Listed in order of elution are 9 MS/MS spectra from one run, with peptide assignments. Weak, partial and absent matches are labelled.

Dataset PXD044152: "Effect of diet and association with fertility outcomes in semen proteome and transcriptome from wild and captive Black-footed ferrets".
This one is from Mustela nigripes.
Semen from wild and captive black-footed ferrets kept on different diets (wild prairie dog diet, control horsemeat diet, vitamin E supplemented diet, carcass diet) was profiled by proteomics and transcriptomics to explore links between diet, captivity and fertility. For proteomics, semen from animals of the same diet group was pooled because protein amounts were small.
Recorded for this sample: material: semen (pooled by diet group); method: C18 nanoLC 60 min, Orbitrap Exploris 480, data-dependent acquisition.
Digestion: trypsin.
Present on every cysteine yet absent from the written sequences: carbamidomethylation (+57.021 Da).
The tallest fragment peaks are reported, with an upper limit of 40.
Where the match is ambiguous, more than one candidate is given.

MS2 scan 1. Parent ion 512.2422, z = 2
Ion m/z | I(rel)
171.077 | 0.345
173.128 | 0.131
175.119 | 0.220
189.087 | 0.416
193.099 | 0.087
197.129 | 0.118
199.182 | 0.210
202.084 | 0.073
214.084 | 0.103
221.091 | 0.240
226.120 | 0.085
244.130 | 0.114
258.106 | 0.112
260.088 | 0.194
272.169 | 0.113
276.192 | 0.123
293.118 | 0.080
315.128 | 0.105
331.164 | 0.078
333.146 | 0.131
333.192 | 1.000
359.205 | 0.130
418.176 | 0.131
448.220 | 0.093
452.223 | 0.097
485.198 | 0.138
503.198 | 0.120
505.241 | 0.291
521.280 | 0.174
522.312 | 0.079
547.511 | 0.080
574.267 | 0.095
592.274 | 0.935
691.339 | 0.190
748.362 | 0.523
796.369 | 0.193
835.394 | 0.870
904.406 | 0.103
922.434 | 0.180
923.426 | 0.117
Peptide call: TSSGVSGDWK [confident]
Share of listed intensity explained: 68%
Backbone bonds with an ion: 8 of 9
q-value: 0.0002
Precursor neutral mass: 1022.470 Da
Matched peaks: b2-18 at 171.077, b2 at 189.087, int(SGV-18) at 226.120, int(SGV) at 244.130, b3-18 at 258.106, int(SGD) at 260.088, b4-18 at 315.128, int(SSGV) at 331.164, b4 at 333.146, y2 at 333.192, y3 at 448.220, y4 at 505.241, y5-18 at 574.267, y5 at 592.274, y6 at 691.339, y7 at 748.362, y8 at 835.394, y9-18 at 904.406, y9 at 922.434

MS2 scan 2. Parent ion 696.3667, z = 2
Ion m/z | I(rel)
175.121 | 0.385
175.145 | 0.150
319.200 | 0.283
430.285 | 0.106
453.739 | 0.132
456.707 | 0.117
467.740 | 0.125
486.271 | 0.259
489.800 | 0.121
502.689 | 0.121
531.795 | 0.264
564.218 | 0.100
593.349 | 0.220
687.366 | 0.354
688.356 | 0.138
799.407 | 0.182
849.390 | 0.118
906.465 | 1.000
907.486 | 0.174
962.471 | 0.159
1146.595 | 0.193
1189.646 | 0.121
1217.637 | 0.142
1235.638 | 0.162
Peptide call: ISERPSEYLAAR [confident]
Share of listed intensity explained: 66%
Backbone bonds with an ion: 6 of 11
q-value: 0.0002
Precursor neutral mass: 1390.719 Da
Matched peaks: y1 at 175.121, y4 at 430.285, y8(2+) at 453.739, b4 at 486.271, y9(2+) at 531.795, y5 at 593.349, precursor-18(2+) at 687.366, b7 at 799.407, y8 at 906.465, b8 at 962.471, b10 at 1146.595, b11 at 1217.637

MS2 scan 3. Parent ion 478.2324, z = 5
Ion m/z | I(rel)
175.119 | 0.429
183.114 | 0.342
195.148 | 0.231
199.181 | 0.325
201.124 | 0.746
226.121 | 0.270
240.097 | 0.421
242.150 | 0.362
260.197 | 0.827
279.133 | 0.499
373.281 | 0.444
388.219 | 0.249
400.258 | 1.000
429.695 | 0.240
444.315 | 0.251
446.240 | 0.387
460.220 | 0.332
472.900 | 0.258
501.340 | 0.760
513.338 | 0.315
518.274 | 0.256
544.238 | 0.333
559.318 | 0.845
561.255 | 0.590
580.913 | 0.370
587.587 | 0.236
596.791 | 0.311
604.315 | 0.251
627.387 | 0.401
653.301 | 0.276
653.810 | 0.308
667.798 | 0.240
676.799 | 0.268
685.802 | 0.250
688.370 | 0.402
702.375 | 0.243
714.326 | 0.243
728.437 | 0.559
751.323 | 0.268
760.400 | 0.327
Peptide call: EQHCKEDSDKLMEQQGALLK [probable]
Share of listed intensity explained: 27%
Backbone bonds with an ion: 7 of 19
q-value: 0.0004
Precursor neutral mass: 2386.126 Da
Matched peaks: b2-18 at 240.097, int(GAL) at 242.150, y2 at 260.197, y3 at 373.281, y4 at 444.315, y5 at 501.340, b13(3+) at 544.238, b11-18(2+) at 676.799, b11(2+) at 685.802, b12(2+) at 751.323

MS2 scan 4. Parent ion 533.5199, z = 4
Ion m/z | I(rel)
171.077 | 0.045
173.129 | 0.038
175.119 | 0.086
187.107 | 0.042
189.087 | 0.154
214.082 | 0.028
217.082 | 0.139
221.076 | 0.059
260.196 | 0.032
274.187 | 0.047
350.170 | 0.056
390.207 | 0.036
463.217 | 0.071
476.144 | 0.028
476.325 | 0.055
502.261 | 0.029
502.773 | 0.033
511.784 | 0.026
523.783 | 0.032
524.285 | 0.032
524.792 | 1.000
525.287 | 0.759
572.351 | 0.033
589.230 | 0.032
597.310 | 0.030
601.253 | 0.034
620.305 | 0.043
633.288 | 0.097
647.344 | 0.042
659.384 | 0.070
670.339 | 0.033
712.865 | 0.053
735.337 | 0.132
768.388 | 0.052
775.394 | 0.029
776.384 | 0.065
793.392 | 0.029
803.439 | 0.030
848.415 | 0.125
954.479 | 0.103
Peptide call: SGSSLFQDVQKPSHDKWGK [possible]
Precursor neutral mass: 2130.050 Da
Matched peaks: y2-17 at 187.107, b3-18 at 214.082, y3 at 390.207, y10-17(2+) at 597.310, y12(2+) at 712.865, y13-17(2+) at 768.388, y8 at 954.479

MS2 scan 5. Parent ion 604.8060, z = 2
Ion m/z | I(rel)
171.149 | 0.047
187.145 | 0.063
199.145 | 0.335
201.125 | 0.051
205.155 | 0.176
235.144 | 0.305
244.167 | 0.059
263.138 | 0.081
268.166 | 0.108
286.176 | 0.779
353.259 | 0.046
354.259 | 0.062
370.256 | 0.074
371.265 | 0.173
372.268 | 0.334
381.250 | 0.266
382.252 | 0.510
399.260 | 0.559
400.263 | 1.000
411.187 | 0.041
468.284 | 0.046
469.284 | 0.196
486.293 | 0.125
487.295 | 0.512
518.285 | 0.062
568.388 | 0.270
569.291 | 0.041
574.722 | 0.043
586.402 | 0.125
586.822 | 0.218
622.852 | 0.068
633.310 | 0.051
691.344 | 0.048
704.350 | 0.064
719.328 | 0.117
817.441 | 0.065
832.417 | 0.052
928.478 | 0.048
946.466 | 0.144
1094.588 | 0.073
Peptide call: YVELADLEEK [probable]
Share of listed intensity explained: 11%
Backbone bonds with an ion: 5 of 9
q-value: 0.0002
Precursor neutral mass: 1207.597 Da
Matched peaks: a2 at 235.144, b2 at 263.138, y4 at 518.285, y5 at 633.310, y6 at 704.350, y7 at 817.441, y8-18 at 928.478, y8 at 946.466

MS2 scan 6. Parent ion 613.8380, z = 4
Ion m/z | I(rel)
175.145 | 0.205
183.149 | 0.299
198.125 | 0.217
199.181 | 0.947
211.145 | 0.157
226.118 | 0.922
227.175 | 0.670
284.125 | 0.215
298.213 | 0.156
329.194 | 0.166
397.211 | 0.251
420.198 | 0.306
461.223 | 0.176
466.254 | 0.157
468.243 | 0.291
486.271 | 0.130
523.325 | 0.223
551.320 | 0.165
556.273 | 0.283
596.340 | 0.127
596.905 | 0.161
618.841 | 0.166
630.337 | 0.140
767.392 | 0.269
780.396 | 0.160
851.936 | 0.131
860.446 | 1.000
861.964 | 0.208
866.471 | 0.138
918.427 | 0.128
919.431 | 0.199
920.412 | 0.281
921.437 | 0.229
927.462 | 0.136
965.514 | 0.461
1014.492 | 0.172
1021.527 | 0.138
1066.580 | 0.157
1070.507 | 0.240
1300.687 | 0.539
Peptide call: LLAPQPLPGHQPHSLVSEGFTVK [probable]
Share of listed intensity explained: 62%
Backbone bonds with an ion: 9 of 22
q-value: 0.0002
Precursor neutral mass: 2451.323 Da
Matched peaks: int(PL-28) at 183.149, int(PQ-28) at 198.125, a2 at 199.181, int(PL) at 211.145, int(PQ) at 226.118, b2 at 227.175, b3 at 298.213, int(PGHQ) at 420.198, b5 at 523.325, y5 at 551.320, int(PLPGHQ) at 630.337, y7 at 767.392, y16-17(2+) at 851.936, y16(2+) at 860.446, y8 at 866.471, y18(2+) at 965.514, y10 at 1066.580, y12 at 1300.687

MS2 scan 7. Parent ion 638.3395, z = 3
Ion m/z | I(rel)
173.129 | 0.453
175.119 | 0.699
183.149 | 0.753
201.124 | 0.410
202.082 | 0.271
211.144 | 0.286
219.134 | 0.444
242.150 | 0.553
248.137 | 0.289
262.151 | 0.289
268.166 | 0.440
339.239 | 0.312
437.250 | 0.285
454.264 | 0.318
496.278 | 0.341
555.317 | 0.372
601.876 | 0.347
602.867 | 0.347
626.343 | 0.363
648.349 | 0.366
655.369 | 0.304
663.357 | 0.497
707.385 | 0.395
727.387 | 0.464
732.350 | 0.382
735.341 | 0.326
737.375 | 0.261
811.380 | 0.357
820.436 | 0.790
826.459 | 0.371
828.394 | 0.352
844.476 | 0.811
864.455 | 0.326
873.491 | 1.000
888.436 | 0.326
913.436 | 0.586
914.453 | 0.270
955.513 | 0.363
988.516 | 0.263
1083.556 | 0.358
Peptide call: GPIVEMNSIQPVKETATV [probable]
Share of listed intensity explained: 27%
Backbone bonds with an ion: 6 of 17
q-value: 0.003
Precursor neutral mass: 1911.997 Da
Matched peaks: y2-18 at 201.124, y2 at 219.134, b3 at 268.166, int(PVKE) at 454.264, b5 at 496.278, int(PVKET) at 555.317, y6 at 648.349, y8-18 at 826.459, b8 at 828.394, y8 at 844.476, y9-17 at 955.513

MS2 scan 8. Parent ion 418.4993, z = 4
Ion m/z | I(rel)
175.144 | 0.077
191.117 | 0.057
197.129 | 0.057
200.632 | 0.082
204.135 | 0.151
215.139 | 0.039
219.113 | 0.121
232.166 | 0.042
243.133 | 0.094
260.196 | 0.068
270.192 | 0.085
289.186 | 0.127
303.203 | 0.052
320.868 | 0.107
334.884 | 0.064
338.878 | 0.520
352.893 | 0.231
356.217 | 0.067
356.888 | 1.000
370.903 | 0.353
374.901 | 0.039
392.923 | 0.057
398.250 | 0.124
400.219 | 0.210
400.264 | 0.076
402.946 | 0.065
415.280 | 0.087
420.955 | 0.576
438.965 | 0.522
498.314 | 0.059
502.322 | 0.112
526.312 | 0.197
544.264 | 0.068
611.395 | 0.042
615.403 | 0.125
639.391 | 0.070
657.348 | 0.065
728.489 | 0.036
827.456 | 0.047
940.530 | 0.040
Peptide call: FALPTAHHILGLPVGK [probable]
Share of listed intensity explained: 8%
Backbone bonds with an ion: 4 of 15
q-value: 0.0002
Precursor neutral mass: 1669.968 Da
Matched peaks: a2 at 191.117, y4(2+) at 200.632, y2 at 204.135, b2 at 219.113, y3 at 303.203
Likely interfering peptide: RLQQLIEILK (3+, m/z 418.60): y2 at 260.196, b2 at 270.192, b3 at 398.250, y4 at 502.322, b4 at 526.312, b5 at 639.391, y6 at 728.489

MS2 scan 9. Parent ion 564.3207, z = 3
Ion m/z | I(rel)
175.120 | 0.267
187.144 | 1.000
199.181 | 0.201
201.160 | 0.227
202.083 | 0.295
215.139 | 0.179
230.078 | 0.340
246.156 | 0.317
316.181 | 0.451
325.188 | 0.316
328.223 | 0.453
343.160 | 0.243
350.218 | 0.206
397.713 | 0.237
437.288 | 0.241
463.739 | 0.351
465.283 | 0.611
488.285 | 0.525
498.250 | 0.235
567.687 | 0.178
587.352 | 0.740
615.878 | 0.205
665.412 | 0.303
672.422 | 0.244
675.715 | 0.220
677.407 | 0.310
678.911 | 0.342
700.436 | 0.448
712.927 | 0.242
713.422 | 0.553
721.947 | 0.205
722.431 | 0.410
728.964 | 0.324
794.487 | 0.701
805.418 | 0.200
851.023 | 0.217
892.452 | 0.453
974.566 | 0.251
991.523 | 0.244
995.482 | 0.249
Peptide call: LLAEHDVNVLVLEAR [probable]
Share of listed intensity explained: 23%
Backbone bonds with an ion: 6 of 14
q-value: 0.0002
Precursor neutral mass: 1689.940 Da
Matched peaks: y1 at 175.120, a2 at 199.181, y2 at 246.156, y4 at 488.285, y5 at 587.352, y6 at 700.436, b8 at 892.452, b9 at 991.523